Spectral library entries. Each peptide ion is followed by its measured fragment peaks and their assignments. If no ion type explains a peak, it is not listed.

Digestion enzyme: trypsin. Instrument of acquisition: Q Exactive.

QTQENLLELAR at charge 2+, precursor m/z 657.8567
101.071 85 a(1)
175.119 91 y(1)
202.119 12 a(2)
212.103 55 b(2)-H2O
213.087 18 b(2)-NH3
229.130 13 y(2)-NH3
230.115 8 b(2)
246.156 31 y(2)
258.109 13 int(QE)
359.239 48 y(3)
488.281 69 y(4)
601.369 100 y(5)
714.450 22 y(6)
828.488 94 y(7)
957.531 60 y(8)
1085.597 78 y(9)
Confidence: 99%